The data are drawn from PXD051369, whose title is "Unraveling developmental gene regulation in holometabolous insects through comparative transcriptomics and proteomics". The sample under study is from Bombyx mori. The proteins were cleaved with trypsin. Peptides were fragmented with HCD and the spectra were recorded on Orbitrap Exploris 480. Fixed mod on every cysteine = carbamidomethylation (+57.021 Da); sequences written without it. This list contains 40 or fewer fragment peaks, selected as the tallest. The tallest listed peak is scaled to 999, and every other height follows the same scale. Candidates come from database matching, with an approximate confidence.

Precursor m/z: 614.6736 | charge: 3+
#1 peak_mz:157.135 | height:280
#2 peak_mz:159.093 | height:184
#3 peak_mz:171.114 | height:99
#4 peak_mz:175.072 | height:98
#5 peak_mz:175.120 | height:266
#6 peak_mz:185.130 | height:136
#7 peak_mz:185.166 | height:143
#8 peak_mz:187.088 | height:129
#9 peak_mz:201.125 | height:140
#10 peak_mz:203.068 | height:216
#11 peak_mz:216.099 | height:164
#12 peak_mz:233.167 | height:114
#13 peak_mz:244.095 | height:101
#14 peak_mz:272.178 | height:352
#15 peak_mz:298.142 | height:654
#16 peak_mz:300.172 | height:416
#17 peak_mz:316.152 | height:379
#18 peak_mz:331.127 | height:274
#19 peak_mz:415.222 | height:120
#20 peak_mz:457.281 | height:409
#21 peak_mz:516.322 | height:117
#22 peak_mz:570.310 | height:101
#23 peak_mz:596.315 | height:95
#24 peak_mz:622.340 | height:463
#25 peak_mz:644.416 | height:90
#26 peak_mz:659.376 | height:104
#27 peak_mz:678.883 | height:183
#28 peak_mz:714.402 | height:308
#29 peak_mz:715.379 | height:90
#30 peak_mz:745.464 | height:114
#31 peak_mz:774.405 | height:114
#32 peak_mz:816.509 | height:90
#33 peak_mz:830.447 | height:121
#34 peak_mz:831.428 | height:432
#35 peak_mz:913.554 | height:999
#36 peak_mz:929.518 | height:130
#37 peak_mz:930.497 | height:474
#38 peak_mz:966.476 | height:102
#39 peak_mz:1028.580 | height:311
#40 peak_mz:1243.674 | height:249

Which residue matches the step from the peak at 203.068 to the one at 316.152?
Gap of 113.084 observed, consistent with residue mass 113.084 for leucine or isoleucine (L/I).

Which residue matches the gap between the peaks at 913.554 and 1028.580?
The difference is 115.026, which corresponds to aspartate (D), residue mass 115.027.

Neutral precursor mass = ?
1840.999 Da, found by subtracting 1.00728 from the m/z and multiplying the difference by 3.

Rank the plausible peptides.
DSLVAISQDPATKIVER (99%)

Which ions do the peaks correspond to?
int. AI-CO at 157.135, int. VA at 171.114, a2 at 175.072, y1 at 175.120, int. AI at 185.130, int. SL at 201.125, b2 at 203.068, int. SQ at 216.099, int. QD at 244.095, b3-H2O at 298.142, b3 at 316.152, int. SQD at 331.127, b4 at 415.222, y8(2+) at 457.281, y4 at 516.322, y10-NH3(2+) at 570.310, y11(2+) at 622.340, y5 at 644.416, y12(2+) at 678.883, y13(2+) at 714.402, y6 at 745.464, y8 at 913.554, y9 at 1028.580, y11 at 1243.674